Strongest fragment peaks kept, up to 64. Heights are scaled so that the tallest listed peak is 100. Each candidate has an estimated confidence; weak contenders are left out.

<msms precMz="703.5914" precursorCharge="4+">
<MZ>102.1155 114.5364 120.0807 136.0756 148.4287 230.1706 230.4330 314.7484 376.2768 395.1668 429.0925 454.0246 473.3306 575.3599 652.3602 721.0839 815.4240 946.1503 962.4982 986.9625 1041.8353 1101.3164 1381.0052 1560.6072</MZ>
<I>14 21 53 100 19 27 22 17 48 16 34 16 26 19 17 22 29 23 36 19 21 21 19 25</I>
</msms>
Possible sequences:
- (tmt)-TAYSYFYEAFEGYDSIDSPK(tmt) (prob. 90%)
Modifications: a TMT 6/10/11-plex tag on the N-terminus and a TMT 6/10/11-plex tag on K20
Elemental formula: C126[13C]8H185N23[15N]2O41
Mass error: -0.1 ppm
Explained intensity: 47%
Backbone bonds with an ion: 5 of 19
Order not shown by the fragments: T1-S4, Y7-S18
What each peak is: 376.2768 -> y1, 473.3306 -> y2, 652.3602 -> b4, 815.4240 -> b5, 962.4982 -> b6, 120.0807 -> immonium F, 136.0756 -> immonium Y

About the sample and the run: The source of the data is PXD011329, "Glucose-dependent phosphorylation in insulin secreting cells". The sample derives from Rattus norvegicus. The sample: strain: INS-1E; material: cell lysate; medium: Krebs-Ringer bicarbonate HEPES buffer; multiplexed conditions: high glucose 16.7 mM and low glucose 2.5 mM at 5, 30 and 60 min. The protease here was trypsin. Instrument = LTQ Orbitrap Elite.